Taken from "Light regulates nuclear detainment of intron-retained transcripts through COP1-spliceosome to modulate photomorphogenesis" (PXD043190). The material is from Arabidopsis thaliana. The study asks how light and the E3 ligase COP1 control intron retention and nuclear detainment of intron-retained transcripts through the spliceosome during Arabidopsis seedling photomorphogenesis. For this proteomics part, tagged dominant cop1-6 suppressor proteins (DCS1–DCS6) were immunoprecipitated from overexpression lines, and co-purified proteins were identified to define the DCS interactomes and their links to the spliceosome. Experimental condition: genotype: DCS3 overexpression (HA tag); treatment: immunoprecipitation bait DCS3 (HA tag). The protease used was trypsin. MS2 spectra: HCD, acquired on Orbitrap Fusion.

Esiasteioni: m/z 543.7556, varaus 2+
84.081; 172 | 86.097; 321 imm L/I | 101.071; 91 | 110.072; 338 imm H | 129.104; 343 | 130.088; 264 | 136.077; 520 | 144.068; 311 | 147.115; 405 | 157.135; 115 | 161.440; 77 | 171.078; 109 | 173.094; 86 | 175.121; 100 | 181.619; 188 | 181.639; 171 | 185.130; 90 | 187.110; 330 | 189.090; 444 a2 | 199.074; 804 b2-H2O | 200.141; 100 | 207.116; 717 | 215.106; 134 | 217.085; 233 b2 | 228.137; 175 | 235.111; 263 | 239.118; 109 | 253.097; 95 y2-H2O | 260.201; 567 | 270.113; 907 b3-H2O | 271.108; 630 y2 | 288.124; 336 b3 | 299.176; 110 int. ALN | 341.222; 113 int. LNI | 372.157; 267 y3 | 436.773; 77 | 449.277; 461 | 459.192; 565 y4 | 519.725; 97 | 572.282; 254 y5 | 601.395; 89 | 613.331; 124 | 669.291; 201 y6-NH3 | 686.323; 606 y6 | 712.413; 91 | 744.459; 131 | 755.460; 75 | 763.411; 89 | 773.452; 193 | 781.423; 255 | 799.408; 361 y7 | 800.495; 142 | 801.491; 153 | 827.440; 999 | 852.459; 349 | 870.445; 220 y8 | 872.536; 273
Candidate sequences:
  DTALNISTHD (confidence 0.99)
PTMs: none; Elemental formula: C44H71N13O19; Theoretical neutral mass: 1085.4989 Da; Intensity explained: 43%; Backbone bonds with an ion: 7 of 9; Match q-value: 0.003